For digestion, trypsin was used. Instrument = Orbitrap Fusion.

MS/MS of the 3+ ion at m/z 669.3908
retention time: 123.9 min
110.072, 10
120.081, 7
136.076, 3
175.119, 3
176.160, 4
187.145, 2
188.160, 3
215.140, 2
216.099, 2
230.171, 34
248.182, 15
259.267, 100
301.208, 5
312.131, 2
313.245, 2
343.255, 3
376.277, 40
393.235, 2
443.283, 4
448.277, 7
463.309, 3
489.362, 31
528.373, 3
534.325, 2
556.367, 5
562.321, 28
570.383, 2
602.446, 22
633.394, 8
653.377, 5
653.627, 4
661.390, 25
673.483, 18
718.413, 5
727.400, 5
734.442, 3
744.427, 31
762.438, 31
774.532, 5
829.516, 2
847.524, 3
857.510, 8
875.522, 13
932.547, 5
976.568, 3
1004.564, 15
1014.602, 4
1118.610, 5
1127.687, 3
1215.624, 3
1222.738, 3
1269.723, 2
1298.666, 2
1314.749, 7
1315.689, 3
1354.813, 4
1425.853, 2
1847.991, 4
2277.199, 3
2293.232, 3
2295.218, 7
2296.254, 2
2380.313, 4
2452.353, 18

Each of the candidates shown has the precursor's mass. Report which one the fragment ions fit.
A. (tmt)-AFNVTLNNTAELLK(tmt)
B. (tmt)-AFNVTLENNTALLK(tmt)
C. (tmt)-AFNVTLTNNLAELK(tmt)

B; (tmt)-AFNVTLENNTALLK(tmt).

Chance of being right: 90%
Assigned peaks: {"376.277": "y1", "489.362": "y2", "602.446": "y3", "673.483": "y4", "774.532": "y5", "301.208": "b1", "448.277": "b2", "562.321": "b3", "661.390": "b4", "762.438": "b5", "875.522": "b6", "1004.564": "b7", "1118.610": "b8", "744.427": "b5-H2O", "857.510": "b6-H2O", "1215.624": "b9-NH3", "1315.689": "b10-H2O", "534.325": "a3", "633.394": "a4", "734.442": "a5", "847.524": "a6", "976.568": "a7", "187.145": "TL-CO internal", "215.140": "TL internal", "216.099": "NT internal", "120.081": "imm. F", "230.171": "tag ion"}